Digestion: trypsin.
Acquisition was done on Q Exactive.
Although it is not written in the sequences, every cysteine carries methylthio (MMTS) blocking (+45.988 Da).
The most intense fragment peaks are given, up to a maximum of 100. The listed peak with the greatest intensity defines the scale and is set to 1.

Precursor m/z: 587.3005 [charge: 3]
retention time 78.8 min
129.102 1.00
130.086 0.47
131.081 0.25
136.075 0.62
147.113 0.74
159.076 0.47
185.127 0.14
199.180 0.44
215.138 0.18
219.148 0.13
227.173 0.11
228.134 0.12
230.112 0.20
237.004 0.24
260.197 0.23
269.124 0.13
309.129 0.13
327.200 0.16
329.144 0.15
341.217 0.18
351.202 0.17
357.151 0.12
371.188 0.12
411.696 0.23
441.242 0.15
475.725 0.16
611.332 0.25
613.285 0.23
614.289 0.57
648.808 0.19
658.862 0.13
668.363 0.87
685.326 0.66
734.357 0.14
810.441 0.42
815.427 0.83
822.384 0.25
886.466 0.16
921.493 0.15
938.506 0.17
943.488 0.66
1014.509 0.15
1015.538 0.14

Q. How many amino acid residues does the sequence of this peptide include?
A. Number of residues: 16.

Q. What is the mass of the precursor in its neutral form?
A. 1758.880 Da, i.e. (m/z − 1.00728) × 3.

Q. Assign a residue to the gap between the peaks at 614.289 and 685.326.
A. The observed gap, 71.037, agrees with the residue mass of alanine (A), 71.037.

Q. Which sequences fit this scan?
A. RPSSGEAHQFQALGFK (0.99)

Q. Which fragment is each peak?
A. y1-H2O = 129.102 | y1-NH3 = 130.086 | y1 = 147.113 | internal PSSG = 329.144 | y3 = 351.202 | b8^2 = 411.696 | b9^2 = 475.725 | b11^2 = 613.285 | b6 = 614.289 | b12^2 = 648.808 | b7 = 685.326 | b8 = 822.384 | y8 = 938.506

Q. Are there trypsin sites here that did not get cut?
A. No missed sites.

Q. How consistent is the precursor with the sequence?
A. The mass error is -0.3 ppm, as the calculated m/z is 587.3007.

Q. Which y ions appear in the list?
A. y1, y3 and y8.

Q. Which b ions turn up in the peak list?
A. b6, b7, b8, b9, b11 and b12.